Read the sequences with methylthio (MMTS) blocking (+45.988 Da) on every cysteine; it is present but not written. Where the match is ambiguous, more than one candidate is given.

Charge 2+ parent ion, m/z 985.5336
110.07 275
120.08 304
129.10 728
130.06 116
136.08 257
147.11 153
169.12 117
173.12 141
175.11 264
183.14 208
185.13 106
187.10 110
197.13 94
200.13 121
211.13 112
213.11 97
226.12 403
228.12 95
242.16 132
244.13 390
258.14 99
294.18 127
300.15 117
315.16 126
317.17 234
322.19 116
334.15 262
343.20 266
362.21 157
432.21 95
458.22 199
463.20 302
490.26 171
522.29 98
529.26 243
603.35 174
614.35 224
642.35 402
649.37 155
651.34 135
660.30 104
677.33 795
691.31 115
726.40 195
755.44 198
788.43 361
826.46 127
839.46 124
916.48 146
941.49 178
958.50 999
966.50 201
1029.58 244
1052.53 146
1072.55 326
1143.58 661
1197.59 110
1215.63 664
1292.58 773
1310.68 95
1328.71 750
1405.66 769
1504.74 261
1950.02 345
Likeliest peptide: DKVDAILADLQGQIQTNK
Estimated probability: 0.99
Modifications: none; Molecular formula: C84H144N24O30; Mass error: +2.3 ppm; Matched intensity: 31%; Backbone bonds with an ion: 14 of 17; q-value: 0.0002; Measured neutral mass: 1969.053 Da; Order not fixed by the main ion series: D1-K2, G12-Q13, T16-N17
Ions assigned: 147.11 (y_1), 244.13 (b_2), 343.20 (b_3), 362.21 (y_3), 458.22 (b_4), 490.26 (y_4), 529.26 (b_5), 603.35 (y_5), 614.35 (a_6), 642.35 (b_6), 755.44 (b_7), 788.43 (y_7), 826.46 (b_8), 916.48 (y_8), 941.49 (b_9), 1029.58 (y_9), 1215.63 (y_11), 1310.68 (y_12-H2O), 1328.71 (y_12)

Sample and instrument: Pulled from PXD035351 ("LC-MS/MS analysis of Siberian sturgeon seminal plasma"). Species sampled: Acipenser baerii. Conditions of this sample: material: seminal plasma; treatment: LH-RH injection. Protein digestion was performed with trypsin. Which instrument? Orbitrap Exploris 480.